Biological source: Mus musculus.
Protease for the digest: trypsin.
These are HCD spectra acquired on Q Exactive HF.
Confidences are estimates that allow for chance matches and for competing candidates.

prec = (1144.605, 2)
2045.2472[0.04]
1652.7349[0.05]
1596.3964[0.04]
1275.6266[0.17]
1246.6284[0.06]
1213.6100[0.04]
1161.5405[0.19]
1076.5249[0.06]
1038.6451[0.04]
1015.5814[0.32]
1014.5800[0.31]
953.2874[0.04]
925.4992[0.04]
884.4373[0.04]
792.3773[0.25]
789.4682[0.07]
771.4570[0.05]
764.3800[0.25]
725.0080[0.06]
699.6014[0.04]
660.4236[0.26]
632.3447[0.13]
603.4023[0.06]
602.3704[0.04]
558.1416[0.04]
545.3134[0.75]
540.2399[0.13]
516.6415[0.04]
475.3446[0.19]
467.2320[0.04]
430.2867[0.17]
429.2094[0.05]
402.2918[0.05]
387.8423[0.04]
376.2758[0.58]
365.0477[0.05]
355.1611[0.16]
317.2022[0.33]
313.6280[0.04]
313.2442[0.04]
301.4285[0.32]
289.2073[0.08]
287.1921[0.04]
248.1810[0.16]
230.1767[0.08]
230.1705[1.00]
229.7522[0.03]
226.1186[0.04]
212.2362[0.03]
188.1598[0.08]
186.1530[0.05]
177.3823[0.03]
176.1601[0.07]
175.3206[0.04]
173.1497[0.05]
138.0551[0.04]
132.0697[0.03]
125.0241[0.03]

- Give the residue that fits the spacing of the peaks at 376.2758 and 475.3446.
  Gap: 99.0688 | Match: valine (V) | Residue mass: 99.0684

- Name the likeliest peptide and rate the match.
  [TMT6plex]-SLDSC[Carbamidomethyl]PSQGLPQEGQVK[TMT6plex] (99%)

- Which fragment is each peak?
  226.1186 -> internal PQ, 230.1705 -> whole tag, 289.2073 -> a1, 317.2022 -> b1, 355.1611 -> internal PQE, 376.2758 -> y1, 402.2918 -> a2, 430.2867 -> b2, 475.3446 -> y2, 540.2399 -> internal PQEGQ, 545.3134 -> b3, 603.4023 -> y3, 632.3447 -> b4, 660.4236 -> y4, 764.3800 -> a5, 771.4570 -> y5-H2O, 789.4682 -> y5, 792.3773 -> b5, 1014.5800 -> y7, 1015.5814 -> y7 isotope, 1161.5405 -> b9

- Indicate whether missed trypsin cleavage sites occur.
  The peptide contains none.

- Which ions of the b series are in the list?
  b1, b2, b3, b4, b5 and b9.